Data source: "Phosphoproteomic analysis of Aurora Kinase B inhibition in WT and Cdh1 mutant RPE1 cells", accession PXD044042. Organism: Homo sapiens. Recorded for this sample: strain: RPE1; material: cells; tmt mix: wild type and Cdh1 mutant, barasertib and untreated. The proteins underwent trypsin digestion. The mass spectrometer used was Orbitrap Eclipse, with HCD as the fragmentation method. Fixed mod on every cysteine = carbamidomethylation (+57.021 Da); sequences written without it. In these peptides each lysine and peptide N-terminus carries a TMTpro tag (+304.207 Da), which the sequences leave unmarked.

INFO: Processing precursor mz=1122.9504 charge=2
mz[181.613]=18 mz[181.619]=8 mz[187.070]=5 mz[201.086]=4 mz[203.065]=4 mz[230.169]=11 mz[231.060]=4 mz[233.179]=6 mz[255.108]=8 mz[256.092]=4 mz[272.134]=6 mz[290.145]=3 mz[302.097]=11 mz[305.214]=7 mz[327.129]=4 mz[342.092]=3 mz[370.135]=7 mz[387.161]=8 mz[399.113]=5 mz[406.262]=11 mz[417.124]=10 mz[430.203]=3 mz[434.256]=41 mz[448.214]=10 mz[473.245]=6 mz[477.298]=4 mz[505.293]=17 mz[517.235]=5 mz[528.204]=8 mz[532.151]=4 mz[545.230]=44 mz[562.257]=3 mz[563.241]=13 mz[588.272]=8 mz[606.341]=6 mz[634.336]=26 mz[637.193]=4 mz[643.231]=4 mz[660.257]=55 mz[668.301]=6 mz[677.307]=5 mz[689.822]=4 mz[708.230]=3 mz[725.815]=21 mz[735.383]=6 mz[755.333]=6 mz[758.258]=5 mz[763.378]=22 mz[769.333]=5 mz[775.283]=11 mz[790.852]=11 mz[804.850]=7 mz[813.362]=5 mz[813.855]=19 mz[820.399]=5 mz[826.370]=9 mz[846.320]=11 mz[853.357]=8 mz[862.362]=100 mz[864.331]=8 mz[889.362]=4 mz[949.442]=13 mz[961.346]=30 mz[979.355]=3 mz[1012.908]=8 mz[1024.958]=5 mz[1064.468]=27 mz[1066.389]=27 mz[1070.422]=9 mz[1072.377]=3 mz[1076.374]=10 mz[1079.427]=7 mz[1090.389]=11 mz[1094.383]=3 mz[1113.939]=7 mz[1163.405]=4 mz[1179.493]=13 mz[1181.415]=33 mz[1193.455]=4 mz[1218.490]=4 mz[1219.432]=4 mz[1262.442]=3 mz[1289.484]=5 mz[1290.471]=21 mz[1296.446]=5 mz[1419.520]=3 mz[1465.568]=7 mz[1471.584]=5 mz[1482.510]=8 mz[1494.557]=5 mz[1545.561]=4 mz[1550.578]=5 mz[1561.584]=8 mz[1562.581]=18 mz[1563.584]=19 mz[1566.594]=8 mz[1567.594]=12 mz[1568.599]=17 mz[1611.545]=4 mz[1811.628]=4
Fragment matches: int EG = 187.070 | int AE = 201.086 | y2-H2O = 203.065 | int DD = 231.060 | int DR = 272.134 | int GED = 302.097 | intact tag = 305.214 | int DDR = 387.161 | a1 = 406.262 | int GEDD = 417.124 | int RDSA = 430.203 | b1 = 434.256 | a2 = 477.298 | b2 = 505.293 | a3 = 606.341 | b3 = 634.336 | y6 = 637.193 | b9++ = 668.301 | y7 = 708.230 | b10++ = 725.815 | a4 = 735.383 | b4 = 763.378 | b11++ = 769.333 | b12++ = 804.850 | b5 = 820.399 | b13-H2O++ = 853.357 | b13++ = 862.362 | b6 = 949.442 | b16++ = 1012.908 | b7 = 1064.468 | y10 = 1066.389 | b17++ = 1070.422 | prec-H2O++ = 1113.939 | y11-H2O = 1163.405 | b8 = 1179.493 | y11 = 1181.415 | y12 = 1296.446 | y14 = 1482.510 | y15 = 1611.545 | y17 = 1811.628
Call: EAEEGEDDRDSAN[+0.9840]GEDDS, probability 99%
PTMs: deamidation on N13 | Error: +5.2 ppm | Intensity explained: 48% | Cleavages seen: 15 of 17 | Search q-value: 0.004 | Organism: Homo sapiens | Order not fixed by the main ion series: G14-D16